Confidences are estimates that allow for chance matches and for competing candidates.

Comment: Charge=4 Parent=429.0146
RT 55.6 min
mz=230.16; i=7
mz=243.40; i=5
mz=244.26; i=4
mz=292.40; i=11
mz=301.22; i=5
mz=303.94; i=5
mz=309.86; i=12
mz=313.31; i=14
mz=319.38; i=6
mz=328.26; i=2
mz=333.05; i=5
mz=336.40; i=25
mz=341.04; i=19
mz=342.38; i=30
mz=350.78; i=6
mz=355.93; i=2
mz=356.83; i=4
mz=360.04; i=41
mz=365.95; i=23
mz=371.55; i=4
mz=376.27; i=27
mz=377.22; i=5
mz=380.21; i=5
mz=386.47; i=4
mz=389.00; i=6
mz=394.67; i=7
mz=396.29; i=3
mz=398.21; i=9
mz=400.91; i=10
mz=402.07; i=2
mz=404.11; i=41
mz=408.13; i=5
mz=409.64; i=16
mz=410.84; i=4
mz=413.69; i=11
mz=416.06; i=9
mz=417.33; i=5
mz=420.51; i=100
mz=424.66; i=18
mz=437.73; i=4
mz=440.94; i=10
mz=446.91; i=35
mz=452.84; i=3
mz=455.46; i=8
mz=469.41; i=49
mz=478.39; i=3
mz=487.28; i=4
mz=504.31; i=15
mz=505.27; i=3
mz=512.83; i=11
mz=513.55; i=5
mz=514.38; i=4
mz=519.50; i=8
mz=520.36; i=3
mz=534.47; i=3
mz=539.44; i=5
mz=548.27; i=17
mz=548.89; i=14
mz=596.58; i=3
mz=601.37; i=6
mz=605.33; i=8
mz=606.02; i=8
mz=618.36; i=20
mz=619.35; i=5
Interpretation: [+229.1629]-K[+229.1629]NVHSANQK[+229.1629] (confidence 98%)
Mods: a TMT 6/10/11-plex tag on the N-terminus, a TMT 6/10/11-plex tag on K1 and a TMT 6/10/11-plex tag on K9 | Precursor mass error: -0.5 ppm | Intensity explained: 39% | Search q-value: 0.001 | Protein: Perilipin (Plin2, A0A8I6AJ35) | Location: 296-304 | Observed mass: 1712.029 Da | Order taken from the database: K1-V3
Interpreted peaks:
| m/z | ion |
|---|---|
| 309.86 | y3^2 |
| 342.38 | b5^3 |
| 376.27 | y1 |
| 377.22 | y1 isotope |
| 400.91 | b3^2 |
| 404.11 | b7^3 |
| 424.66 | prec-18^4 |
| 446.91 | b8^3 |
| 469.41 | b4^2 |
| 504.31 | y2 |
| 505.27 | y2 isotope |
| 512.83 | b5^2 |
| 548.27 | b6^2 |
| 618.36 | y3 |
| 619.35 | y3 isotope |

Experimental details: Biological source: Rattus norvegicus. Proteolysis was carried out with trypsin. The spectra come from Orbitrap Fusion Lumos, and fragmentation was by CID. MS2 resolution: low (0.5 m/z tolerance).